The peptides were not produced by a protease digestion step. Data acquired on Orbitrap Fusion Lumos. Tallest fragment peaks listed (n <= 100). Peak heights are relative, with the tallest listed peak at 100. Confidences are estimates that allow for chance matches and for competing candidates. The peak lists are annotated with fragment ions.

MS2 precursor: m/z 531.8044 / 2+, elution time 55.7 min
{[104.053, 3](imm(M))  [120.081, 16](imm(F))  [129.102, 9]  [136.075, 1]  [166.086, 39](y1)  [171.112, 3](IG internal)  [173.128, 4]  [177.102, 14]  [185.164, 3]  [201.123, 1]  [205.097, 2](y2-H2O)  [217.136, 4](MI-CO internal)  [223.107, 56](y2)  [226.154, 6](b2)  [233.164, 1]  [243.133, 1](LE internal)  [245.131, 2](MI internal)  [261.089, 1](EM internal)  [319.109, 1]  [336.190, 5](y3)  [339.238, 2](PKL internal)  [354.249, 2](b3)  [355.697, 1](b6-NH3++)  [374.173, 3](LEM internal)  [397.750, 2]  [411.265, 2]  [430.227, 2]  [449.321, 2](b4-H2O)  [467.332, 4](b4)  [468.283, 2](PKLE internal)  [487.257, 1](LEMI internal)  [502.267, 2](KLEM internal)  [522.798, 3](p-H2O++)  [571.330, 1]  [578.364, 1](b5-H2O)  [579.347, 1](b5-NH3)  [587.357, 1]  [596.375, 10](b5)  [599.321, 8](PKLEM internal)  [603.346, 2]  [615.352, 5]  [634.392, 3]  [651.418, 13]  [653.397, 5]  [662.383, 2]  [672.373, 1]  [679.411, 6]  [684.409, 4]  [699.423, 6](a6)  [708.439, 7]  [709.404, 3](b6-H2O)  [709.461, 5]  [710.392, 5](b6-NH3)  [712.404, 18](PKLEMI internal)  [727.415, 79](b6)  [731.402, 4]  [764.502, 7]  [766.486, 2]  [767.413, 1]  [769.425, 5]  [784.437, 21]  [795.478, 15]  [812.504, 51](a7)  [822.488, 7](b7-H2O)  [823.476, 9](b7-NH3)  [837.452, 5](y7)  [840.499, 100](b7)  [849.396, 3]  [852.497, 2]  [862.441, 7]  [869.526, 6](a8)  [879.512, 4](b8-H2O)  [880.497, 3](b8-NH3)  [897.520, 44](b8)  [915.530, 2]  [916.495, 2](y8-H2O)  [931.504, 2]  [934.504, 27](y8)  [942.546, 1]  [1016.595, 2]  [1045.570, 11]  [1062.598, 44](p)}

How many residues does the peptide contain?
9 residues long.

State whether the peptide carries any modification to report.
None to report.

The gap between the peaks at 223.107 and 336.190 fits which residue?
Here the gap is 113.083, a match for leucine or isoleucine (L/I) with its residue mass of 113.084.

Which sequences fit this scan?
KPKLEMIGF (confidence 0.99)

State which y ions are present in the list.
y1, y2, y3, y7 and y8.